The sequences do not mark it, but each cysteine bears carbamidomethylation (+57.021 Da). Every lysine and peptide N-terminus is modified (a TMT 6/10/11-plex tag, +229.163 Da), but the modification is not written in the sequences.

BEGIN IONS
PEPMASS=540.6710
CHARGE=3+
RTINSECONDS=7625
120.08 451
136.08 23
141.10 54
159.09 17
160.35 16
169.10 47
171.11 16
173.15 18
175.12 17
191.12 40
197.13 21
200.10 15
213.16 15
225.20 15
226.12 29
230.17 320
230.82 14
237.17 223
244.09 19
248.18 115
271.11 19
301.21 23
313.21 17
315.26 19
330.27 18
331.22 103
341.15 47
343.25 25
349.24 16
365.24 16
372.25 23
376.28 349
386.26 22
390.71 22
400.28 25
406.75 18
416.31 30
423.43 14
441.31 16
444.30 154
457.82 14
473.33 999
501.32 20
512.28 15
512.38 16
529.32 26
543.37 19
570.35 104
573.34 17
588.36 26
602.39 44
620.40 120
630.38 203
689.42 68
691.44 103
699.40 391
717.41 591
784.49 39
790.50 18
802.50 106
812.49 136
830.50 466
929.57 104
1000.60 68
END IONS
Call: TLWSLVAFPK
ID confidence: very high, 99%
Monoisotopic mass: 1618.9852 Da; Precursor mass error: +3.7 ppm; Intensity explained: 82%; Protein: Cullin-5 (Cul5, Q9D5V5); Protein's organism: Mus musculus; Stretches of unproven order: none
Identified fragments:
immonium F: 120.08
immonium W: 159.09
VA internal: 171.11
LV internal: 213.16
whole tag: 230.17
y2++: 237.17
b1+: 331.22
y1+: 376.28
a2+: 416.31
b2+: 444.30
y2+: 473.33
a3+: 602.39
y3+: 620.40
b3+: 630.38
a4+: 689.42
y4+: 691.44
b4-H2O+: 699.40
b4+: 717.41
y5+: 790.50
a5+: 802.50
b5-H2O+: 812.49
b5+: 830.50
b6+: 929.57
b7+: 1000.60

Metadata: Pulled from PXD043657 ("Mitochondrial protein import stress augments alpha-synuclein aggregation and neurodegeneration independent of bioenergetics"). The sample is from Mus musculus. The sample was digested using trypsin. MS instrument: Orbitrap Fusion Lumos.